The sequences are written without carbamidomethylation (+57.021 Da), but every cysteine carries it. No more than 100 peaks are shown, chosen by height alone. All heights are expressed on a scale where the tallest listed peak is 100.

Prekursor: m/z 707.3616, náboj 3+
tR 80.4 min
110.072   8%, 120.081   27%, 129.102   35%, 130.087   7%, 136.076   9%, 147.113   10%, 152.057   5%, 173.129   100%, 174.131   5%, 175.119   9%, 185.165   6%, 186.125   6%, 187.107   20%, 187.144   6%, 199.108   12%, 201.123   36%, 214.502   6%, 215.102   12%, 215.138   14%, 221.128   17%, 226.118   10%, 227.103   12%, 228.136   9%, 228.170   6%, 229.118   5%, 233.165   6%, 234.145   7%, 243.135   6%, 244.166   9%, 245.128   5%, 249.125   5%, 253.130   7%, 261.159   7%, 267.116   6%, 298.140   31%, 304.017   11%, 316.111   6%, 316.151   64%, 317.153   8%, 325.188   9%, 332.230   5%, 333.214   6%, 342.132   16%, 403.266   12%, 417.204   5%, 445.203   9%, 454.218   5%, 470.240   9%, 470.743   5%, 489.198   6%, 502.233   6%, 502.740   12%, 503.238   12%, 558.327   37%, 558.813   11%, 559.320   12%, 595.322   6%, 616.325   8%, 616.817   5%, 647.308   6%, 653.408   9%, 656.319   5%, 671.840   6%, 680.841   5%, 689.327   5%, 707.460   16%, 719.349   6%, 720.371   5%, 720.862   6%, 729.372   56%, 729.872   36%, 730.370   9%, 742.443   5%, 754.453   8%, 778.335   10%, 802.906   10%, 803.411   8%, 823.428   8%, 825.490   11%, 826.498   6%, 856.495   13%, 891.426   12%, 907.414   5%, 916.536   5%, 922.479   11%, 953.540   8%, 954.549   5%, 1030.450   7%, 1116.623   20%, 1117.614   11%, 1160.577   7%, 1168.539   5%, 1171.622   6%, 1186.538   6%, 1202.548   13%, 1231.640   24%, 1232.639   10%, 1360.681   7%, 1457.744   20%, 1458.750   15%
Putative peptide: SIDVTFPEN(deam)YQATHLAGKK (confidence 99%)
Mods: deamidation on N9
Elemental formula: C95H146N24O31
Theoretical neutral mass: 2119.0586 Da
Error: +2.1 ppm
Explained intensity: 65%
Backbone bonds with an ion: 14 of 18
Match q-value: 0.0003
From protein: Trigger factor (tig, A0AAI8ML35)
Species: Helicobacter cinaedi
Measured neutral mass: 2119.063 Da
Peak assignments:
110.072: immonium H
120.081: immonium F
129.102: y1-H2O
130.087: y1-NH3
136.076: immonium Y
147.113: y1
173.129: a2
174.131: a2 M+1
186.125: int. GK
187.107: int. DV-CO
199.108: int. PE-CO
201.123: b2
215.102: int. DV
221.128: int. TF-CO
227.103: int. PE
229.118: int. ID
245.128: int. FP
249.125: int. TF
298.140: b3-H2O
316.151: b3
317.153: b3 M+1
332.230: y3
342.132: int. PEN(deam)
403.266: y4
489.198: int. FPEN(deam)
558.813: y10 2+
559.320: y10 2+ M+1
616.325: y11 2+
653.408: y6
671.840: y12-H2O 2+
680.841: y12 2+
720.371: y13-H2O 2+
720.862: y13-NH3 2+
729.372: y13 2+
729.872: y13 2+ M+1
730.370: y13 2+ M+2
754.453: y7
802.906: y14 2+
803.411: y14 2+ M+1
825.490: y8
826.498: y8 M+1
953.540: y9
954.549: y9 M+1
1116.623: y10
1231.640: y11
1232.639: y11 M+1
1360.681: y12
1457.744: y13
1458.750: y13 M+1

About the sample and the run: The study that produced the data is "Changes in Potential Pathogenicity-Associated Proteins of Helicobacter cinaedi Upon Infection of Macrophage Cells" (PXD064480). The sample originates from Helicobacter cinaedi CCUG 18818 = ATCC BAA-847. Experimental condition: strain: ATCC BAA-847. Peptides were generated by digestion with trypsin. Instrument of acquisition: Q Exactive HF.